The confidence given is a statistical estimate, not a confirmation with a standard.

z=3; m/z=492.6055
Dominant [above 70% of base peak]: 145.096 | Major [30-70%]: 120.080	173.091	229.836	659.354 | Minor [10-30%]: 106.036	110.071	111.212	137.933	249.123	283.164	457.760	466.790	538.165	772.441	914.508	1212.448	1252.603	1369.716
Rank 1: TAEFLAALHSIFR [0.90]
Modified residues: none | Molecular formula: C69H106N18O18 | Calculated monoisotopic mass: 1474.7932 Da | Precursor mass error: +1.0 ppm | Matched intensity: 61% | Organism: Toxoplasma gondii | Observed mass: 1474.795 Da | Order not fixed by the main ion series: T1-A2, E3-L5, H9-R13
Peak labels: 110.07 immonium H; 120.08 immonium F; 145.10 a2; 173.09 b2; 457.76 y8^2+; 659.35 y5; 772.44 y6; 914.51 y8

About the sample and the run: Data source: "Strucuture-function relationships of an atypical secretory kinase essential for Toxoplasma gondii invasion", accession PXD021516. Species: Toxoplasma gondii GT1. Toxoplasma gondii tachyzoites with the rhoptry kinase RON13 knocked down were compared with parental parasites. RON4 was immunoprecipitated and analysed by mass spectrometry to study the RON complex. The study aims to show how RON13 affects phosphorylation and invasion. The peptides come from proteins digested with trypsin. Tandem mass spectra were obtained on Q Exactive Plus.